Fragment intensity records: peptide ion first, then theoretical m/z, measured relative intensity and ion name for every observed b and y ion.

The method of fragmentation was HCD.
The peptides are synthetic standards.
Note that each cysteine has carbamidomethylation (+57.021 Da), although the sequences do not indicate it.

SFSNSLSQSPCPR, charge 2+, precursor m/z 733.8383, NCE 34
175.119 = 295 <y1> / 235.108 = 256 <b2> / 272.172 = 139 <y2> /
322.140 = 43 <b3> / 432.202 = 56 <y3> / 523.215 = 70 <b5> /
529.255 = 460 <y4> / 616.287 = 382 <y5> / 744.346 = 289 <y6> /
831.378 = 999 <y7> / 944.462 = 337 <y8> / 1031.494 = 321 <y9> /
1145.537 = 146 <y10> / 1232.569 = 281 <y11>

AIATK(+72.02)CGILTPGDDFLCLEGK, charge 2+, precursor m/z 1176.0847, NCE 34
147.113 = 811 <y1> / 185.128 = 999 <b2> / 204.134 = 474 <y2> /
256.166 = 705 <b3> / 333.177 = 783 <y3> / 557.329 = 521 <b5>

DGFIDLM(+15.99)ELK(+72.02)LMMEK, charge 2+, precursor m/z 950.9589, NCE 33
147.113 = 244 <y1> / 173.056 = 88 <b2> / 276.155 = 216 <y2> /
320.124 = 999 <b3> / 407.196 = 453 <y3> / 433.208 = 122 <b4> /
538.236 = 493 <y4> / 548.235 = 146 <b5> / 620.803 = 13 <y9^2+> /
651.320 = 462 <y5> / 661.319 = 41 <b6> / 677.345 = 11 <y10^2+> /
808.355 = 30 <b7> / 851.437 = 413 <y6> / 937.397 = 35 <b8> /
964.521 = 226 <y7> / 1050.481 = 28 <b9> / 1093.563 = 292 <y8> /
1240.599 = 194 <y9> / 1250.597 = 38 <b10> / 1353.683 = 86 <y10> /
1468.710 = 210 <y11> / 1581.794 = 29 <y12>

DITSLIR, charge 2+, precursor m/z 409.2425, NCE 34
175.119 = 999 <y1> / 229.118 = 175 <b2> / 288.203 = 445 <y2> /
330.166 = 20 <b3> / 351.729 = 39 <y6^2+> / 401.287 = 712 <y3> /
417.198 = 126 <b4> / 702.451 = 92 <y6>